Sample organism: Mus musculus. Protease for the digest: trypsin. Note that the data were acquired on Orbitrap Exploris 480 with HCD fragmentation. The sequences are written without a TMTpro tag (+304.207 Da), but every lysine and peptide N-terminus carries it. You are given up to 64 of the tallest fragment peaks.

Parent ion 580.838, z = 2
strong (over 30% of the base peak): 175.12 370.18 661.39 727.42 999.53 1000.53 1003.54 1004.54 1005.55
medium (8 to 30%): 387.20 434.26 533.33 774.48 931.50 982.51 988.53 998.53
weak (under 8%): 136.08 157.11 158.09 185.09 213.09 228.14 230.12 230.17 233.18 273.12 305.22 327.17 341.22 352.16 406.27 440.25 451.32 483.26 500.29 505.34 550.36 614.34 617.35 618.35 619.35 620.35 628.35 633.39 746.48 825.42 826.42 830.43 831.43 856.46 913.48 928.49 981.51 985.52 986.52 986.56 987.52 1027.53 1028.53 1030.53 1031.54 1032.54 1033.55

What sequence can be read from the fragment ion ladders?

Precursor (2+) at m/z 580.838: neutral mass 1159.661 Da.

The y series is read from the C-terminus and starts from water plus a proton (19.018):
y1 175.12: +156.10 = R
y3 387.20: +212.08 = a gap that could be D + P
y4 500.29: +113.09 = L/I
y5 628.35: +128.06 = Q
y6 727.42: +99.07 = V
Between the last y ion and the whole peptide (MH+): 433.25 = E with the terminal +304.21

b ladder, read from the N-terminal end, beginning with a proton (1.007):
b1 434.26: +433.25 = E with the terminal +304.21
b2 533.33: +99.07 = V
b3 661.39: +128.06 = Q
b4 774.48: +113.09 = L/I
b6 986.56: +212.08 = a gap that could be D + P
Last b ion to whole peptide (MH+, less water): 156.10 = R

Sequence with mass gaps: EVQL{212.08}R. Leu and Ile weigh the same, so both are written L.

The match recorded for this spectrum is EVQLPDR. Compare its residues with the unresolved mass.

PD weighs 212.080, for the gap of 212.08.
Total: 1159.652 Da calculated, 1159.661 Da from the precursor.

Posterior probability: 99%
Annotation: 175.12: y1 | 661.39: b3 | 370.18: y3-17 | 727.42: y6 | 387.20: y3 | 434.26: b1 | 533.33: b2 | 774.48: b4 | 500.29: y4 | 273.12: y2-17 | 483.26: y4-17 | 746.48: a4 | 158.09: y1-17 | 628.35: y5 | 986.56: b6 | 633.39: a3 | 406.27: a1 | 305.22: intact tag | 341.22: int. VQL | 505.34: a2 | 157.11: y1-18